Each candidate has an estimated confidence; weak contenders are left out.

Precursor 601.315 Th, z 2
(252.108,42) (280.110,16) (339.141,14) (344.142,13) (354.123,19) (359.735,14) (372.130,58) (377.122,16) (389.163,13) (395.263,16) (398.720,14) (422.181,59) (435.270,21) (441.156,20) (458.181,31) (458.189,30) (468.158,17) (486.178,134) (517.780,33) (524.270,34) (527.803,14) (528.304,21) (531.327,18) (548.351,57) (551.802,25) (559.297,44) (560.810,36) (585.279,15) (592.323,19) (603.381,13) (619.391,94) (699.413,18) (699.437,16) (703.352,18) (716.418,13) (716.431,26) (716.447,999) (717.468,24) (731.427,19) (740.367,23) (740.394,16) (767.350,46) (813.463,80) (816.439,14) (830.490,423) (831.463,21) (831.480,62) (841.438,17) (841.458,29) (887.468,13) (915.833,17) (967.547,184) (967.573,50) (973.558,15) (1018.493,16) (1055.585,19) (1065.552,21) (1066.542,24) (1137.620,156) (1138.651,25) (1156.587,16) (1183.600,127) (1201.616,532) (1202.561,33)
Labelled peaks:
435.270  y(3) +LFR
548.351  y(4) +I
619.391  y(5) +A
716.447  y(6) +P
830.490  y(7) +N
967.547  y(8) +H
527.803  y(9)²⁺ +S
372.130  b(3) +M[Oxidation]SH
486.178  b(4) +N
767.350  b(7) +PAI
531.327  y(4)-NH3
699.413  y(6)-NH3
813.463  y(7)-NH3
354.123  b(3)-H2O
422.181  b(4)-CH4SO
468.158  b(4)-H2O
703.352  b(7)-CH4SO
816.439  b(8)-CH4SO
344.142  a(3)
458.181  a(4)
1201.616  precursor
252.108  int. HN
339.141  int. SHN
395.263  int. PAIL
Putative peptide: M[Oxidation]SHNPAILFR [99%]
Chemical formula: C53H84N16O14S; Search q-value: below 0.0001; Species: Chryseobacterium nematophagum; Stretches of unproven order: L8-R10

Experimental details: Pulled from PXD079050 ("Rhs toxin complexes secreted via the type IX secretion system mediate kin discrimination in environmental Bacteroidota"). The analysed material came from Chryseobacterium nematophagum. Sample details: material: culture supernatant (secreted proteins); time: overnight culture; extract: TCA precipitation. Cleavage enzyme: trypsin. MS instrument: timsTOF HT.